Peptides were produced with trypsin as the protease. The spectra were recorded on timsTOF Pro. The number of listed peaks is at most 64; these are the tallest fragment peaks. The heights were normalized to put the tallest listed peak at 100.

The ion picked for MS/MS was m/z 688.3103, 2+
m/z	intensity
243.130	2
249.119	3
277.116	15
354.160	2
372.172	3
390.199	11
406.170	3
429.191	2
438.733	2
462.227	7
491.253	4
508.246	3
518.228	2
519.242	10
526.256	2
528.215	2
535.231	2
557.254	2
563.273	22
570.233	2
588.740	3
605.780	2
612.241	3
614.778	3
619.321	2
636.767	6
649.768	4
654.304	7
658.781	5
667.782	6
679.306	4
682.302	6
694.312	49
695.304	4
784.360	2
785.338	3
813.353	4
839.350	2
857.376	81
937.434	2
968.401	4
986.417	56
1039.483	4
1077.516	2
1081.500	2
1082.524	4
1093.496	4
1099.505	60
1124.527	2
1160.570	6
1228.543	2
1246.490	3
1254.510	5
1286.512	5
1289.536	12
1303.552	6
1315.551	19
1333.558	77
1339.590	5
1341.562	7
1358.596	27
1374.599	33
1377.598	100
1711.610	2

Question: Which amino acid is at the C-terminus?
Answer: Arginine (R).

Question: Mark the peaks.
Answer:
mz,ion
243.130,EL internal
249.119,a2
277.116,b2
372.172,ELE internal
390.199,b3
429.191,y7++
462.227,y4
519.242,b4
563.273,y5
614.778,y10++
654.304,a5
679.306,parent-H2O++
682.302,b5
694.312,y6
857.376,y7
968.401,y8-H2O
986.417,y8
1099.505,y9
1228.543,y10

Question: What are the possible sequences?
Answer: FELEYMTSEAR
P(correct): 99%

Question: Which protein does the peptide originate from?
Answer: threonine--tRNA ligase (PDIGIT_LOCUS12153, A0A9W4UN39), residues 578 to 588.

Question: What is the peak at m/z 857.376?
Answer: Peak at m/z 857.376, assigned y7: the last 7 residues (YMTSEAR), charge 1+.

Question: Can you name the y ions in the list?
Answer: y4, y5, y6, y7, y8, y9 and y10.